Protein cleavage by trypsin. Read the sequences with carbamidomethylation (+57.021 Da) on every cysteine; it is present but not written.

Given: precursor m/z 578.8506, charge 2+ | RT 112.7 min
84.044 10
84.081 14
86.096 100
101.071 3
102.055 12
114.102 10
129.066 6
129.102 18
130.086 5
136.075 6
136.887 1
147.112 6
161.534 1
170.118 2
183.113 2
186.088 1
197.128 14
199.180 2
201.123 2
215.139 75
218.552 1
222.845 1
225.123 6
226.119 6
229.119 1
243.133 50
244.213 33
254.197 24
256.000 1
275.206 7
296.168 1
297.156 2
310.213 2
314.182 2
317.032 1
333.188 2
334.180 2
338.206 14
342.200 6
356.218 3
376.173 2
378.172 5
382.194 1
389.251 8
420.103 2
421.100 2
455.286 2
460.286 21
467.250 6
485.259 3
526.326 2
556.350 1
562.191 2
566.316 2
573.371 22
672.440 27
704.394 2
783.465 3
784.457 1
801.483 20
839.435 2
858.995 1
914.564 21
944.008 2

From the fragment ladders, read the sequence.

The precursor at m/z 578.8506, charge 2+, has a neutral mass of 1155.687 Da.

y series, C-terminal residue first, counted from water plus a proton (19.018):
y1 147.112: +128.094 = K
y2 275.206: +128.094 = K
y3 389.251: +114.045 = N
y4 460.286: +71.035 = A
y5 573.371: +113.085 = L/I
y6 672.440: +99.069 = V
y7 801.483: +129.043 = E
y8 914.564: +113.081 = L/I
From the last y ion to the intact peptide (MH+): 242.13 = a gap consistent with E + L/I, or K + N

b ions, from the N-terminus, starting at a proton (1.007):
b2 243.133: +242.126 = a gap consistent with E + L/I, or K + N
b3 356.218: +113.085 = L/I
b4 485.259: +129.041 = E

Sequence with mass gaps: <gap 242.126>LEVLANKK. L = Leu or Ile.

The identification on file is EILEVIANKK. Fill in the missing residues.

242.126 Da is EI, whose residues add up to 242.127.
The peptide's calculated mass is 1155.686 Da.

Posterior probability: 99%
Matched peaks: 147.11 y1+, 275.21 y2+, 389.25 y3+, 460.29 y4+, 573.37 y5+, 672.44 y6+, 801.48 y7+, 914.56 y8+, 243.13 b2+, 356.22 b3+, 485.26 b4+, 129.10 y1-H2O+, 130.09 y1-NH3+, 556.35 y5-NH3+, 783.47 y7-H2O+, 784.46 y7-NH3+, 225.12 b2-H2O+, 338.21 b3-H2O+, 467.25 b4-H2O+, 566.32 b5-H2O+, 102.06 a1+, 215.14 a2+, 186.09 int AN, 201.12 int EV-CO, 229.12 int EV, 314.18 int ANK, 342.20 int LEV, 455.29 int ILEV, 84.04 imm E-H2O, 84.08 imm K-NH3, 86.10 imm L/I